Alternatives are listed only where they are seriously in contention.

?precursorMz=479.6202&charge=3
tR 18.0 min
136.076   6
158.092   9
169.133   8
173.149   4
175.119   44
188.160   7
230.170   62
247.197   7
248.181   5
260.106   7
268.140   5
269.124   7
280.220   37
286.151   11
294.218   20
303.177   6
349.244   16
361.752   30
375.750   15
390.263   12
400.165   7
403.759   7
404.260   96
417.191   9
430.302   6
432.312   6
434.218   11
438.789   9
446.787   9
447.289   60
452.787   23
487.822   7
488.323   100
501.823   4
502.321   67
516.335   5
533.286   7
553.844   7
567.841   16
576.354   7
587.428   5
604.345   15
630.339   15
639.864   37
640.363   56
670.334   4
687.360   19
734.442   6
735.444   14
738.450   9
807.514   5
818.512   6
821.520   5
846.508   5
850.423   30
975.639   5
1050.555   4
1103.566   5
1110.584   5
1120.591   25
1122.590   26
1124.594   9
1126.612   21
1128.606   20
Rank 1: [TMT6plex]-K[TMT6plex]YGPVMQR
Probability: 99%
Modified residues: a TMT 6/10/11-plex tag on the N-terminus and a TMT 6/10/11-plex tag on K1
Intensity explained: 42%
Bonds covered: 7 of 7
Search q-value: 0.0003
Source protein: Nck-associated protein 1 (Nckap1, P55161)
Position in protein: 421-428
Identified fragments: 136.08 is imm. Y, 158.09 is y1-NH3, 175.12 is y1, 230.17 is intact tag, 286.15 is y2-NH3, 294.22 is b1++, 303.18 is y2, 375.75 is b2++, 404.26 is b3++, 417.19 is y3-NH3, 434.22 is y3, 452.79 is b4++, 502.32 is b5++, 533.29 is y4, 567.84 is b6++, 587.43 is b1, 630.34 is y5, 670.33 is y6-NH3, 687.36 is y6, 807.51 is b3, 850.42 is y7

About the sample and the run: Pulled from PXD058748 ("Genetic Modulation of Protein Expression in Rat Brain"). The sample is from Rattus norvegicus. Experimental condition: material: whole brain. For digestion, trypsin was used. MS/MS on Orbitrap Fusion, fragmentation by HCD.